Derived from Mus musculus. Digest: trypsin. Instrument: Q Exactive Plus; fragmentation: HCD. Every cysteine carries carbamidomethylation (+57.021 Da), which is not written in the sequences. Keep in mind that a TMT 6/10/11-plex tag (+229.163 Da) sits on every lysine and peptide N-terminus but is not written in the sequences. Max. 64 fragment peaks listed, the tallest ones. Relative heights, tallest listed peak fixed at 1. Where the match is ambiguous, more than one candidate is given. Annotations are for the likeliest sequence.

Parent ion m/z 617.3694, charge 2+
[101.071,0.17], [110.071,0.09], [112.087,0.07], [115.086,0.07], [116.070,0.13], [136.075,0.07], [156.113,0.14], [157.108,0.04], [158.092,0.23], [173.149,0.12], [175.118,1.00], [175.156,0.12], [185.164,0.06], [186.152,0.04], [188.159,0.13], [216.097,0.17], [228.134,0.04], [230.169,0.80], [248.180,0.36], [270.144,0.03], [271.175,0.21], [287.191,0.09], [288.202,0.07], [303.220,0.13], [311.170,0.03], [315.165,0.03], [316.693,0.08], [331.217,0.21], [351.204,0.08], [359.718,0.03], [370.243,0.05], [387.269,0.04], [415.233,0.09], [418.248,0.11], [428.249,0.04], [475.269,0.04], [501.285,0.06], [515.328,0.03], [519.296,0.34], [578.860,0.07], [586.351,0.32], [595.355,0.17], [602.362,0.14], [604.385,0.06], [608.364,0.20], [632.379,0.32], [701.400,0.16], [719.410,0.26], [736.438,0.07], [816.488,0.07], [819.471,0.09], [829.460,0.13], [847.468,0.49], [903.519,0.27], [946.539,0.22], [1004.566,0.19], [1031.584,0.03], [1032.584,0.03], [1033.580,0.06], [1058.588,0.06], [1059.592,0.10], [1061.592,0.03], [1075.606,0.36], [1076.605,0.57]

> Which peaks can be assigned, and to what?
175.12 y_1 +R
288.20 y_2 +L
387.27 y_3 +V
515.33 y_4 +Q
602.36 y_5 +S
816.49 y_7 +TL
903.52 y_8 +S
331.22 b_1 +T
418.25 b_2 +S
519.30 b_3 +T
632.38 b_4 +L
719.41 b_5 +S
847.47 b_6 +Q
946.54 b_7 +V
157.11 y_1-H2O
158.09 y_1-NH3
271.18 y_2-NH3
370.24 y_3-NH3
501.29 b_3-H2O
701.40 b_5-H2O
829.46 b_6-H2O
303.22 a_1
604.39 a_4
819.47 a_6
608.36 p-H2O²⁺
216.10 int(SQ)
228.13 int(QV)
315.17 int(SQV)
428.25 int(LSQV)
101.07 imm Q
112.09 imm R-NH3
230.17 intact tag

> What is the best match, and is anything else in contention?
{"TSTLSQVLR": "secure, 99%"}

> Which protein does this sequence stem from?
Protein FAM114A2 (Fam114a2, Q8VE88), residues 201 to 209.